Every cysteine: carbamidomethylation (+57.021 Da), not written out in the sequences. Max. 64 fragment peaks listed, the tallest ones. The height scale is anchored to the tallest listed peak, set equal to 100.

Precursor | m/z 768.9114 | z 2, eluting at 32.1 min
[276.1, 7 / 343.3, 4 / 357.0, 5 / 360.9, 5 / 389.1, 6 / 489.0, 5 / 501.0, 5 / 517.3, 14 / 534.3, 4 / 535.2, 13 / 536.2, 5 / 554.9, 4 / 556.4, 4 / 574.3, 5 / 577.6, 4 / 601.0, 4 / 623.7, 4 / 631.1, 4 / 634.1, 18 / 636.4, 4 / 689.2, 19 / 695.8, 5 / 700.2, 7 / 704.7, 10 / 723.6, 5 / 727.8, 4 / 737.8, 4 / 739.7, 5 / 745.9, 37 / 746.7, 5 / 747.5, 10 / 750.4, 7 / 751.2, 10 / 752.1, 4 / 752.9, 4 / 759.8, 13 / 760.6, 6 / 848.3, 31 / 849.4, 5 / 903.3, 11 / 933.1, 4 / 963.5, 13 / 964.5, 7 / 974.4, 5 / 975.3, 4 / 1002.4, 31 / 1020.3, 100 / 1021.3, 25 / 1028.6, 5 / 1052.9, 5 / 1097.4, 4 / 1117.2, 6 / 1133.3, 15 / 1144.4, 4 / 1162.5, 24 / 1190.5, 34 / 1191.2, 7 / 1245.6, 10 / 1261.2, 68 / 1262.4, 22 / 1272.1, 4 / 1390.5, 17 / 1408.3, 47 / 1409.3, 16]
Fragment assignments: b2 = 276.1, y3-H2O = 357.0, a5 = 489.0, b5 = 517.3, y4 = 535.2, y4 iso1 = 536.2, b6-H2O = 556.4, b6 = 574.3, y12 2+ = 631.1, y5 = 634.1, b7 = 689.2, y13 2+ = 704.7, y6 = 747.5, p-H2O 2+ = 759.8, y7 = 848.3, y7 iso1 = 849.4, b9 = 903.3, y8 = 963.5, y8 iso1 = 964.5, b10 = 1002.4, y9 = 1020.3, y9 iso1 = 1021.3, y10 = 1133.3, b11-H2O = 1144.4, b11 = 1162.5, y11 = 1190.5, y12 = 1261.2, b13 = 1390.5, y13 = 1408.3, y13 iso1 = 1409.3
Rank 1: KFAGIGDTIVCT[Formyl]VK
Confidence in the match: good, 85%
Modifications: formylation on T12
Molecular formula: C68H113N17O21S
Intensity explained: 72%
Bonds covered: 12 of 13
Organism: Trichococcus patagoniensis
Measured neutral mass: 1535.808 Da

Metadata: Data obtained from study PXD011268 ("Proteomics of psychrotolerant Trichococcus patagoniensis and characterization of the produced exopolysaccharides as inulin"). The material is from Trichococcus patagoniensis. Conditions of this sample: strain: DSM 18806T; material: cells; treatment: growth at 0 °C; extract: French press lysate, in-gel tryptic digest; fraction: gel slice d. Digestion was done with trypsin. Instrument: LTQ Orbitrap; fragmentation: CID. Fragment tolerance: 0.5 m/z.